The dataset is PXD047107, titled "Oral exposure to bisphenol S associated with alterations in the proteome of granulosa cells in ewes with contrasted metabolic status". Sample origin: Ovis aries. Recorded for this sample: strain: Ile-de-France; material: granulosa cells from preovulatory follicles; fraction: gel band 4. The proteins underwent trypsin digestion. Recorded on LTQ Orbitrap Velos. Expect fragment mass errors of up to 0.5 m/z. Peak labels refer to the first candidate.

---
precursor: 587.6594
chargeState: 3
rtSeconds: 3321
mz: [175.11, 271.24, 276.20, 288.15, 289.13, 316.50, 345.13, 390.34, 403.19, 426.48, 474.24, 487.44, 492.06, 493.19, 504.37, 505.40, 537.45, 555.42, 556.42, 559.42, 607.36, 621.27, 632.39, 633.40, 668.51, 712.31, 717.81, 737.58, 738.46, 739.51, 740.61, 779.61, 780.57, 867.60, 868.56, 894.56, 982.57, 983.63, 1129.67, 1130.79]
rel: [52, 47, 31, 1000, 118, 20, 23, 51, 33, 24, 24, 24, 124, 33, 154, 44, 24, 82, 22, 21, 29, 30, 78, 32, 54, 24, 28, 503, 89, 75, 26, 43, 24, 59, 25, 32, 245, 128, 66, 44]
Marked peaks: 175.11 is y1; 271.24 is y2-NH3; 288.15 is y2; 390.34 is y6²⁺; 426.48 is b3; 492.06 is b8²⁺ or b12³⁺; 504.37 is y4; 505.40 is y4 13C; 537.45 is b4-H2O; 555.42 is b4; 632.39 is y5; 633.40 is y5 13C; 737.58 is b12²⁺; 739.51 is b6; 740.61 is b6 13C; 779.61 is y6; 780.57 is y6 13C; 867.60 is b7; 868.56 is b7 13C; 894.56 is y7; 982.57 is b8; 983.63 is b8 13C; 1129.67 is b9; 1130.79 is b9 13C
Best candidate: [+57.0215]-LVREIAQDFKTDLR
Estimated confidence: moderate, 75%
Lower-ranked matches: none of these (very low, 25%)
Observed mass: 1759.956 Da